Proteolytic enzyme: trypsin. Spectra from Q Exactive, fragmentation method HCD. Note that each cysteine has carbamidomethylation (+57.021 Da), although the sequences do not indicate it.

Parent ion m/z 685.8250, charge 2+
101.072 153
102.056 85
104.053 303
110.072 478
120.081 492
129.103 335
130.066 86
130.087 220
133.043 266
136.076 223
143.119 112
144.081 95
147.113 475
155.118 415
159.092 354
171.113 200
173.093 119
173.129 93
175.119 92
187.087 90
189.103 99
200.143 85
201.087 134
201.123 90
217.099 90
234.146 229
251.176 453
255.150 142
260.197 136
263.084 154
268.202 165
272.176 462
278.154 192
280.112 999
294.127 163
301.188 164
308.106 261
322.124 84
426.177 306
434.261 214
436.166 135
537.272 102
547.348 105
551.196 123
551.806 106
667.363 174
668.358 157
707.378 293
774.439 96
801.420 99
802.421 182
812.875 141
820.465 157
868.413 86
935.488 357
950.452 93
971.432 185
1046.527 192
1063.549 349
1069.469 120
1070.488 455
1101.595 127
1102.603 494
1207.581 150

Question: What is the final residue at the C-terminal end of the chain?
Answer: Lysine, written K.

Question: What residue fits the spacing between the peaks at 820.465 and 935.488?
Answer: The gap equals 115.023 and corresponds to aspartate (D), which has a residue mass of 115.027.

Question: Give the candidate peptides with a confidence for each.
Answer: CFQDICLSISK
Est. probability: 99%

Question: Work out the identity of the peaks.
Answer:
147.113  y_1
234.146  y_2
434.261  y_4
547.348  y_5
707.378  y_6
820.465  y_7
935.488  y_8
1063.549  y_9
308.106  b_2
436.166  b_3
551.196  b_4
129.103  y_1-H2O
130.087  y_1-NH3
1046.527  y_9-NH3
133.043  a_1
280.112  a_2
101.072  Imm-Q
120.081  Imm-F

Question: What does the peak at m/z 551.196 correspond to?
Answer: The identity of the m/z 551.196 peak is b_4: the first 4 residues (CFQD), charge 1+.